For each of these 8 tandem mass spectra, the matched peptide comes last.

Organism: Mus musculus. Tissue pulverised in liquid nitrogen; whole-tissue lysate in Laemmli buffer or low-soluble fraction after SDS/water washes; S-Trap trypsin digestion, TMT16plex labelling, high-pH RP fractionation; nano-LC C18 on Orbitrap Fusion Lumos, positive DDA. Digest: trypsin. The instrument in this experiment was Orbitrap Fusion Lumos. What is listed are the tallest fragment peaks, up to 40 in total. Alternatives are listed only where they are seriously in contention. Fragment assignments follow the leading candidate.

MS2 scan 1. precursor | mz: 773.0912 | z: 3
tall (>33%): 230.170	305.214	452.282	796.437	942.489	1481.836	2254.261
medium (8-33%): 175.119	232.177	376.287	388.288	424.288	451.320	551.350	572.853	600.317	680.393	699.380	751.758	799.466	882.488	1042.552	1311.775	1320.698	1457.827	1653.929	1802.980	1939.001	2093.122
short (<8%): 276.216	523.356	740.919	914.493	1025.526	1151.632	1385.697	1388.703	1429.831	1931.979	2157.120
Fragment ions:
451.32 → y(1)
600.32 → y(2)
699.38 → y(3)
796.44 → y(4)
452.28 → b(1)
551.35 → b(2)
680.39 → b(3)
942.49 → b(5)
1311.78 → y(6)-CH4SO
1025.53 → b(6)-CH4SO
1457.83 → b(7)-CH4SO
424.29 → a(1)
523.36 → a(2)
914.49 → a(5)
751.76 → prec-CH4SO 3+
305.21 → intact tag
Proposed peptides:
1) [+304.2071]-FVEFDM[+15.9949]K[+304.2071]PVC[+45.9877]K[+304.2071] (good, 90%)

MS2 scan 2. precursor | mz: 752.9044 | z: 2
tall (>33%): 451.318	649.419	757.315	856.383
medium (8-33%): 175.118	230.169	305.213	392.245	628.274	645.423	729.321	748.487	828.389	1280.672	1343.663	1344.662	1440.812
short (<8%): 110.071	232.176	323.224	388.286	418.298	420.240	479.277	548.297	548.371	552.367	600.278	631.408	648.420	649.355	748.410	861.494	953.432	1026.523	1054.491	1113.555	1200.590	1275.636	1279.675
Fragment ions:
451.32 → y(1)
552.37 → y(2)
649.42 → y(3)
748.49 → y(4)
1026.52 → y(6)
1113.56 → y(7)
392.25 → b(1)
479.28 → b(2)
628.27 → b(3)
757.32 → b(4)
856.38 → b(5)
953.43 → b(6)
1054.49 → b(7)
631.41 → y(3)-H2O
600.28 → a(3)
729.32 → a(4)
828.39 → a(5)
305.21 → intact tag
Proposed peptides:
1) [+304.2071]-SSC[+45.9877]EVPTK[+304.2071] (good, 90%)

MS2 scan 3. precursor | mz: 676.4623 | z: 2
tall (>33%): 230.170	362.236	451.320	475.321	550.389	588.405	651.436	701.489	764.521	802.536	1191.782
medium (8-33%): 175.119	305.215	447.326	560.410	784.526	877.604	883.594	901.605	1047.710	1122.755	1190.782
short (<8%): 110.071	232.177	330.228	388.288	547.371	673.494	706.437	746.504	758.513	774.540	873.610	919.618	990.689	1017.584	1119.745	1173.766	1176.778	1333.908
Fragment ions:
451.32 → y(1)
550.39 → y(2)
651.44 → y(3)
764.52 → y(4)
877.60 → y(5)
990.69 → y(6)
362.24 → b(1)
475.32 → b(2)
588.41 → b(3)
701.49 → b(4)
802.54 → b(5)
901.61 → b(6)
746.50 → y(4)-H2O
784.53 → b(5)-H2O
883.59 → b(6)-H2O
447.33 → a(2)
560.41 → a(3)
673.49 → a(4)
774.54 → a(5)
873.61 → a(6)
305.22 → intact tag
Proposed peptides:
1) [TMTpro]-GLILTVK[TMTpro] (firm, 99%)

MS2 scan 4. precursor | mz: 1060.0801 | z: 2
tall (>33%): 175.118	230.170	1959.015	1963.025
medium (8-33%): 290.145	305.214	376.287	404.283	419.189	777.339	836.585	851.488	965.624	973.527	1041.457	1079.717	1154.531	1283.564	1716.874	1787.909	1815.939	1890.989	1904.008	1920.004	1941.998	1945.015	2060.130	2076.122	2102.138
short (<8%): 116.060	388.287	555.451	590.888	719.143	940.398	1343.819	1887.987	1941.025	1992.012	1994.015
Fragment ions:
175.12 → y(1)
290.15 → y(2)
419.19 → y(3)
777.34 → y(6)
940.40 → y(7)
1041.46 → y(8)
1154.53 → y(9)
1283.56 → y(10)
404.28 → b(1)
836.59 → b(2)
965.62 → b(3)
1945.02 → b(11)
376.29 → a(1)
305.21 → intact tag
Proposed peptides:
1) [TMTpro]-VK[TMTpro]ELTYQTEEDR (firm, 99%)

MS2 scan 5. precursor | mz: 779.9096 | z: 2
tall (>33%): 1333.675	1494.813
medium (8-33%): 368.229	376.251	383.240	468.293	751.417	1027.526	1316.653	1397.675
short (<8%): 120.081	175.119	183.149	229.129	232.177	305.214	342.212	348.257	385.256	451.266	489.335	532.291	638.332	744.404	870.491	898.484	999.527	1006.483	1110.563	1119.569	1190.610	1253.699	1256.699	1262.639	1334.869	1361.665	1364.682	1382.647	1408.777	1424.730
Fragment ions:
175.12 → y(1)
385.26 → y(3)
532.29 → y(4)
376.25 → b(1)
489.34 → b(2)
638.33 → b(3)
751.42 → b(4)
898.48 → b(5)
1027.53 → b(6)
368.23 → y(3)-NH3
468.29 → y(4)-CH4SO
744.40 → y(6)-CH4SO
1006.48 → y(8)-CH4SO
1119.57 → y(9)-CH4SO
1110.56 → b(7)-CH4SO
348.26 → a(1)
870.49 → a(5)
999.53 → a(6)
120.08 → immonium F
305.21 → intact tag
Proposed peptides:
1) [+304.2071]-ALC[+45.9877]IFEM[+15.9949]PLR (good, 90%)

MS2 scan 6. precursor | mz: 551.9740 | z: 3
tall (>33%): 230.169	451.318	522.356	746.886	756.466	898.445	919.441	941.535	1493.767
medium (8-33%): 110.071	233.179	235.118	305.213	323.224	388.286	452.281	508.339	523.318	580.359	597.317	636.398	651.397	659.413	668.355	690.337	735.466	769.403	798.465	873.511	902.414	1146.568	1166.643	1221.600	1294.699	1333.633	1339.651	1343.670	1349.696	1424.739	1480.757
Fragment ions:
451.32 → y(1)
508.34 → y(2)
636.40 → y(3)
735.47 → y(4)
919.44 → b(5)
1146.57 → b(7)
690.34 → b(3)-NH3
902.41 → b(5)-NH3
305.21 → intact tag
Proposed peptides:
1) [+304.2071]-RPC[+45.9877]PDVQGK[+304.2071] (good, 90%)

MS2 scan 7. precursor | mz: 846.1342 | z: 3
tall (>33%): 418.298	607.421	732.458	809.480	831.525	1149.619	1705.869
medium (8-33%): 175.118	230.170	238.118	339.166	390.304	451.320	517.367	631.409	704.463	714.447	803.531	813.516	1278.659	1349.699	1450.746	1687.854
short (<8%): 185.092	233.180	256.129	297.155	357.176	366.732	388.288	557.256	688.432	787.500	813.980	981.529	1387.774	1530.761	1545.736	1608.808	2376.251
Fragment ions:
175.12 → y(1)
607.42 → y(2)
809.48 → y(4)
981.53 → y(6)
1149.62 → y(8)
1278.66 → y(9)
1349.70 → y(10)
1450.75 → y(11)
1608.81 → y(13)
1705.87 → y(14)
418.30 → b(1)
517.37 → b(2)
631.41 → b(3)
732.46 → b(4)
831.53 → b(5)
1387.77 → b(11)
1687.85 → y(14)-H2O
714.45 → b(4)-H2O
813.52 → b(5)-H2O
390.30 → a(1)
704.46 → a(4)
803.53 → a(5)
185.09 → int(PS)
238.12 → int(PSA-H2O)
256.13 → int(PSA)
357.18 → int(PSAT)
557.26 → int(PSATAE)
Proposed peptides:
1) [TMTpro]-LVNTVPSATAEPAGDSDK[TMTpro]R (firm, 99%)

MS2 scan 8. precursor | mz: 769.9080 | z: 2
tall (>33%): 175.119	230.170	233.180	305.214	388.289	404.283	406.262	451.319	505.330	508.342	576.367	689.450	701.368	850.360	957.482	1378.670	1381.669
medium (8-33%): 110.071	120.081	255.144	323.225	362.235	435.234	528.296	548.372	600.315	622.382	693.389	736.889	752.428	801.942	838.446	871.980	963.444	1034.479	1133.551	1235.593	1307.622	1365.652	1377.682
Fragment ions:
451.32 → y(1)
600.32 → y(2)
701.37 → y(3)
850.36 → y(4)
963.44 → y(5)
1034.48 → y(6)
1133.55 → y(7)
406.26 → b(1)
505.33 → b(2)
576.37 → b(3)
689.45 → b(4)
838.45 → b(5)
548.37 → a(3)
305.21 → intact tag
Proposed peptides:
1) [+304.2071]-TVALC[+45.9877]TC[+45.9877]K[+304.2071] (good, 90%)